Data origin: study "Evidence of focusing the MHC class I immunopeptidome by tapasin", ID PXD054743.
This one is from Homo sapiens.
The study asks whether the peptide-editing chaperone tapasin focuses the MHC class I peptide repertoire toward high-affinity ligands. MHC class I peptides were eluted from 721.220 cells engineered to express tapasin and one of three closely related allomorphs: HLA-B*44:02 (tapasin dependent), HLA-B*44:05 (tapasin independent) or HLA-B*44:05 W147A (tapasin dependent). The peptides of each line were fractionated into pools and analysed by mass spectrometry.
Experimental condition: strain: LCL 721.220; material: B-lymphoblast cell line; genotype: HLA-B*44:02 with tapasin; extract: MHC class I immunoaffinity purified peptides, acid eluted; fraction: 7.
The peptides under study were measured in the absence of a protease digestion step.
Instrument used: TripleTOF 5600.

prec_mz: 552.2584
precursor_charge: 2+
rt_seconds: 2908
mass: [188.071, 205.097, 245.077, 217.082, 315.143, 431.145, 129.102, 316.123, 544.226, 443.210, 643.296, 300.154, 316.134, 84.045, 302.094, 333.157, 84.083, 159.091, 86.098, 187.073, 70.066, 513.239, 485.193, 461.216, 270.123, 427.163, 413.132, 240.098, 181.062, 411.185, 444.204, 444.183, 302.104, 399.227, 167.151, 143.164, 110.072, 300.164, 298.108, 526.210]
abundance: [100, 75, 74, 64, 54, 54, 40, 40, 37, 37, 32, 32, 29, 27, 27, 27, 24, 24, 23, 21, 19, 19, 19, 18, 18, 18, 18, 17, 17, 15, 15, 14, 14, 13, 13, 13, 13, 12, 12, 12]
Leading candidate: DEGELVQQW
Posterior probability: 0.99
Alternative assignments: nothing close
Mods: none
Mass error: +8.3 ppm
Explained intensity: 52%
Organism: Homo sapiens
Neutral mass: 1102.502 Da
Order not shown by the fragments: D1-E2, G3-E4
Marked peaks:
205.10	y1
245.08	b2
217.08	a2
431.15	b4
544.23	b5
643.30	b6
300.15	internal GEL
316.13	y2-NH3
84.05	imm E-H2O
333.16	y2
159.09	imm W
86.10	imm L/I
187.07	internal EG
461.22	y3
413.13	b4-H2O
444.18	y3-NH3
399.23	internal GELV
526.21	b5-H2O